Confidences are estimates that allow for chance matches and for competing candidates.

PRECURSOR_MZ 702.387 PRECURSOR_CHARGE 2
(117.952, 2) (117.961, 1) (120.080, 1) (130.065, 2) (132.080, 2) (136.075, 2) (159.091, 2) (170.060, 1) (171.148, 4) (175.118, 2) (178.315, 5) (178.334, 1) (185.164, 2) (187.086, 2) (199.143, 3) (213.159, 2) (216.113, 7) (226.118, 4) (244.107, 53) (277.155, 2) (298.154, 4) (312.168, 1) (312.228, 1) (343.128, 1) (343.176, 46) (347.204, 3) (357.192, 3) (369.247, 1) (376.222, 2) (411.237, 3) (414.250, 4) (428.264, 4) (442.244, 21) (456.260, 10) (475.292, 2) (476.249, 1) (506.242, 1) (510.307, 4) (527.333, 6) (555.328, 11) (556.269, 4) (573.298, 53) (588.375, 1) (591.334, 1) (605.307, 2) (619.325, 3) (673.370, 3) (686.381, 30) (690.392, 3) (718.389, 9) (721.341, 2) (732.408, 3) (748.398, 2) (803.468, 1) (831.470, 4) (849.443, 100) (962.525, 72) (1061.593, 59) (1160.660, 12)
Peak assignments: 175.12 = y1+ +R, 347.20 = y3+ +AT, 476.25 = y4+ +E, 573.30 = y5+ +P, 686.38 = y6+ +I, 849.44 = y7+ +Y, 962.53 = y8+ +L, 1061.59 = y9+ +V, 1160.66 = y10+ +V, 244.11 = b2+ +GW, 343.18 = b3+ +V, 442.24 = b4+ +V, 555.33 = b5+ +L, 718.39 = b6+ +Y, 831.47 = b7+ +I, 556.27 = y5-NH3+, 216.11 = a2+, 414.25 = a4+, 527.33 = a5+, 690.39 = a6+, 171.15 = VV-CO internal, 185.16 = VL-CO internal, 199.14 = VV internal, 213.16 = VL internal, 277.16 = LY internal, 312.23 = VVL internal, 376.22 = VLY internal, 475.29 = VVLY internal, 136.08 = imm Y, 159.09 = imm W
Match: GWVVLYIPEATR
Conf.: 0.99
Modified residues: none | Elemental formula: C67H102N16O17 | Backbone bonds with an ion: 9 of 11 | Order not shown by the fragments: G1-W2, A10-T11

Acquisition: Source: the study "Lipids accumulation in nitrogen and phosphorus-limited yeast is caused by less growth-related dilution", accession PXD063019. Species in the dataset: Yarrowia lipolytica and Rhodotorula toruloides. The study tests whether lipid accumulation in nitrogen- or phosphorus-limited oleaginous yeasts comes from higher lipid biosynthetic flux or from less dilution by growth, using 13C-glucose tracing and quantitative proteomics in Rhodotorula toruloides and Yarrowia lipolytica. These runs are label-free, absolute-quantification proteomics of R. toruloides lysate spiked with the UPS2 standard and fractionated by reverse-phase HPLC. The sample: strain: IFO0880; material: cells; method: label-free data-dependent acquisition, Orbitrap Fusion Lumos. Protein digestion was performed with trypsin. Frag. method: HCD.